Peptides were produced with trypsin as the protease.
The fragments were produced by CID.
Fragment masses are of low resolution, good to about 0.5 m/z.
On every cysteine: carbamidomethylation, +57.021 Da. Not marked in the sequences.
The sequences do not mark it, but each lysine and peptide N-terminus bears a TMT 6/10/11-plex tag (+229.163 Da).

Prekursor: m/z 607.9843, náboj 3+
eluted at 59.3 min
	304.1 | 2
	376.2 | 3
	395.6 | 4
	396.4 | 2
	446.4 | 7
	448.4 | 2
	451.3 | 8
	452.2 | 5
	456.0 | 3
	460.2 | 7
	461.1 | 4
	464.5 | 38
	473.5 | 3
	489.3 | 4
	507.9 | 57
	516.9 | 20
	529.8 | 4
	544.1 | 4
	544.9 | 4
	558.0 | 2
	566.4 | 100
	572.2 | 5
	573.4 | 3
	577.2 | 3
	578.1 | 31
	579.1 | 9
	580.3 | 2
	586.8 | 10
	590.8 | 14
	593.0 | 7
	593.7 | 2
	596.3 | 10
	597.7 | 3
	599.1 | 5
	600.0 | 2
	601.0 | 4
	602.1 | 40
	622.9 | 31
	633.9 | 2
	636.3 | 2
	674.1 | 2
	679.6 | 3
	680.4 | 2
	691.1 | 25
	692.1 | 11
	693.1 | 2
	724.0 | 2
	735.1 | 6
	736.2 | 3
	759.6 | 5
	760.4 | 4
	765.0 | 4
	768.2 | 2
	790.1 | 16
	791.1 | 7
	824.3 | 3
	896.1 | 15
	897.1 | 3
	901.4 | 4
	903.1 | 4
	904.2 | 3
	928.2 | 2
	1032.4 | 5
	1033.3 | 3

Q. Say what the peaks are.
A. y2 (304.1); y6++ (395.6); b6-H2O++ (451.3); b7-H2O++ (507.9); b7++ (516.9); y9++ (544.1); b8++ (566.4); y4 (578.1); y4 isotope (579.1); precursor-H2O+++ (602.1); b9++ (622.9); y5 (691.1); y5 isotope (692.1); b4 (735.1); b4 isotope (736.2); y6 (790.1); y6 isotope (791.1); b7 (1032.4); b7 isotope (1033.3)

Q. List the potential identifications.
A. {"YVENPSLVLNCER": "99%"}

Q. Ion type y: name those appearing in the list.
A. y2, y4, y5, y6 and y9.

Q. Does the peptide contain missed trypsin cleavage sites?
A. There are none.